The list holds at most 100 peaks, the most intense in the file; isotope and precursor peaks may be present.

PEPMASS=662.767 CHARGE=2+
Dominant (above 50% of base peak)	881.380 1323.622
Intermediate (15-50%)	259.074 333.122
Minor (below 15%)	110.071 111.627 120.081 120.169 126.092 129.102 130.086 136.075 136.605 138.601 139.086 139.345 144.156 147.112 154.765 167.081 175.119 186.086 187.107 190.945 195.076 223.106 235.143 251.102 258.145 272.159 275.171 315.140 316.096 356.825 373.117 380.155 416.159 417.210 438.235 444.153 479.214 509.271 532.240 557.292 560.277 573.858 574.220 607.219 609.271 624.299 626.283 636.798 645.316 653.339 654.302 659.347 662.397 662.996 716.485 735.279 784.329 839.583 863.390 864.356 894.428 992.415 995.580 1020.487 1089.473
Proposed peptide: (-17.03)-QM(+15.99)GQPC(+57.02)DAYQK
Probability: 0.99
Modified residues: cyclisation to pyroglutamate on the N-terminus, oxidation on M2 and carbamidomethylation on C6
Calculated monoisotopic mass: 1323.5224 Da
Share of listed intensity explained: 53%
From protein: Desmoplakin (Dsp, E9Q557)
Measured neutral mass: 1323.519 Da
Order not fixed by the main ion series: Q1-M2
Interpreted peaks: 129.102 [y1-H2O]; 130.086 [y1-NH3]; 136.075 [Y immonium]; 147.112 [y1]; 186.086 [GQ internal]; 195.076 [b2-CH4SO]; 258.145 [y2-NH3]; 259.074 [b2]; 275.171 [y2]; 316.096 [b3]; 333.122 [M(+15.99)GQ internal]; 373.117 [PC(+57.02)D internal]; 380.155 [b4-CH4SO]; 416.159 [a4]; 438.235 [y3]; 444.153 [b4]; 509.271 [y4]; 607.219 [PC(+57.02)DAY internal]; 624.299 [y5]; 735.279 [PC(+57.02)DAYQ internal]; 784.329 [y6]; 864.356 [y7-NH3]; 881.380 [y7]; 992.415 [y8-NH3]

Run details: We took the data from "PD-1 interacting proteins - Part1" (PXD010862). Taxon: Mus musculus. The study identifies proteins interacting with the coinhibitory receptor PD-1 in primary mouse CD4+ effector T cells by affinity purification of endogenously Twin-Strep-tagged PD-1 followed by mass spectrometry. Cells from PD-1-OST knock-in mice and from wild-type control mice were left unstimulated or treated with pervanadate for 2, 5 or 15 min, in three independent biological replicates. Sample conditions: material: CD4+ effector T cells; extract: Strep-Tactin affinity purification of PD-1 complexes. The digesting enzyme was trypsin. Measured on Orbitrap Fusion Lumos. Multiply charged fragments may be listed at their singly charged m/z, since the data were charge-deconvoluted.